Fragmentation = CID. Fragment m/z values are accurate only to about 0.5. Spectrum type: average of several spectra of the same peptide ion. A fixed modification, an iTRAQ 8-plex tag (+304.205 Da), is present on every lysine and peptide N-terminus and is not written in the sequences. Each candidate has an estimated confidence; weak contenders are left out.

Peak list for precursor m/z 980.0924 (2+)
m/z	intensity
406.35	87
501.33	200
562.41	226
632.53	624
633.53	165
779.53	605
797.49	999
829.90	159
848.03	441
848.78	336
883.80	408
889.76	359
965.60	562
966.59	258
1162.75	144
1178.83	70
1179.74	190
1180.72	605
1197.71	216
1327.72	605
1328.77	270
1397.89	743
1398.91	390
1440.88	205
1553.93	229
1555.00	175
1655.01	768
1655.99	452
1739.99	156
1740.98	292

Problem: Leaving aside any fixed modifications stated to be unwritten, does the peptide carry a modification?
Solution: No reportable modification.

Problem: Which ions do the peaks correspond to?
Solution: [(562.41, "y5"), (1180.72, "y8"), (1327.72, "y9"), (1440.88, "y10"), (1553.93, "y11"), (406.35, "b1"), (632.53, "b3"), (779.53, "b4"), (965.60, "b6"), (1397.89, "b7"), (797.49, "b9++"), (848.03, "b10++"), (1162.75, "y8-H2O"), (501.33, "b2-H2O"), (633.53, "b3 isotope"), (966.59, "b6 isotope"), (1328.77, "y9 isotope"), (1398.91, "b7 isotope"), (1555.00, "y11 isotope")]

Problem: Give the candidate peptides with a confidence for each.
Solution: TLLFGEKPVTVF
Confidence in the match: secure, 99%

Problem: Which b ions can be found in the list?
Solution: b1, b3, b4, b6, b7, b9 and b10.

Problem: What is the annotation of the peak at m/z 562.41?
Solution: The annotation at m/z 562.41 is y5, which stands for the last 5 residues (PVTVF), charge 1+.

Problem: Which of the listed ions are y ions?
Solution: y5, y8, y9, y10 and y11.